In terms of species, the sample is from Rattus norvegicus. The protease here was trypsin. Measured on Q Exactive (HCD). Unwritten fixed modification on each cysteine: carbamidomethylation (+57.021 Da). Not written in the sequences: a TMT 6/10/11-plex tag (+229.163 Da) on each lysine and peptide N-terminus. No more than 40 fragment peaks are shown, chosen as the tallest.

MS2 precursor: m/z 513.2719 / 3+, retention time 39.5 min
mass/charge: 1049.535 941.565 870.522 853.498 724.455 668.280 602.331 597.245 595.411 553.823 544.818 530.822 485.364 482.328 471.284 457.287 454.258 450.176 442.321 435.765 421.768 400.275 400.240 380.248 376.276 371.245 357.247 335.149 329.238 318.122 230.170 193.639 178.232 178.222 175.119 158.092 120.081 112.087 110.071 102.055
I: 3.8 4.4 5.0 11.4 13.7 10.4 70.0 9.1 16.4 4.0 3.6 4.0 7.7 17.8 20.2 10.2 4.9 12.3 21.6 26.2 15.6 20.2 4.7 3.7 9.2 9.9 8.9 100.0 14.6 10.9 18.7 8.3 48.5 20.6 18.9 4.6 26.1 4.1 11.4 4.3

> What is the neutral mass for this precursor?
Applying (m/z − 1.00728) × 3 yields 1536.794 Da.

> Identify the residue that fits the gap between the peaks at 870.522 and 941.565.
Observed 71.043, residue mass 71.037, matched to alanine (A).

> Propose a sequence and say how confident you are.
RLLEEAFN[Deamidated]CR 0.99

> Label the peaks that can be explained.
335.149 y2, 602.331 b8^2, 435.765 b5^2, 120.081 F immonium, 471.284 b6^2, 175.119 y1, 230.170 cleaved tag, 482.328 b2-NH3, 595.411 b3-NH3, 724.455 b4-NH3, 450.176 y3, 853.498 b5-NH3, 318.122 y2-NH3, 668.280 y5, 371.245 b4^2, 597.245 y4, 193.639 b1^2, 870.522 b5, 158.092 y1-NH3, 941.565 b6, 102.055 E immonium, 112.087 R-NH3 immonium, 544.818 b7^2

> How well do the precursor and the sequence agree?
theoretical_mz=513.2713; error=+1.1 ppm.

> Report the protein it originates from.
Thimet oligopeptidase (Thop1, P24155), residues 238 to 247.

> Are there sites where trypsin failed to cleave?
The sequence shows 1: after R1.